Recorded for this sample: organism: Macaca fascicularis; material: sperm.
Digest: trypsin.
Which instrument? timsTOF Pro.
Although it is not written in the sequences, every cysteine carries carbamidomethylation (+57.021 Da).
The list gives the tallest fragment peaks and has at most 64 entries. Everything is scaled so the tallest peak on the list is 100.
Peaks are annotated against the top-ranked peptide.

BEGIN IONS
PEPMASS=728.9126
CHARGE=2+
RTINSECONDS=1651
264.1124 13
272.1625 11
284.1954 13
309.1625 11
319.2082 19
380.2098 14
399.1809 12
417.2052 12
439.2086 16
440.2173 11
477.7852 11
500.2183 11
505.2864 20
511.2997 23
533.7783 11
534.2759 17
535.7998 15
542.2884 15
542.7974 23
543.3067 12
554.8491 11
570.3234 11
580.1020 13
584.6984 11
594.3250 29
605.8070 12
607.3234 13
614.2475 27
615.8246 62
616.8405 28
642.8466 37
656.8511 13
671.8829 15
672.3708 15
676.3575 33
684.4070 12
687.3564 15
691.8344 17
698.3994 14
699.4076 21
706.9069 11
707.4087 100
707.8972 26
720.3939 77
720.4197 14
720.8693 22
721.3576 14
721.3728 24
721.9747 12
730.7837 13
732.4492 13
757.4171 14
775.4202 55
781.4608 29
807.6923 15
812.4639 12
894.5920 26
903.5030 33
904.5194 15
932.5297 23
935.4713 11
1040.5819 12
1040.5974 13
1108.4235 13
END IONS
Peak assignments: y_7 = 676.3575, y_8 = 775.4202, y_10(2+) = 542.2884, y_11(2+) = 615.8246, y_12(2+) = 672.3708, b_4 = 511.2997, b_6 = 781.4608, y_8-H2O = 757.4171, y_11-NH3(2+) = 607.3234, b_9-NH3(2+) = 533.7783, precursor-NH3(2+) = 720.3939
Proposed peptide: LIFHK[Carbamyl]VQSSLGGK
Estimated confidence: likely
Precursor neutral mass: 1455.811 Da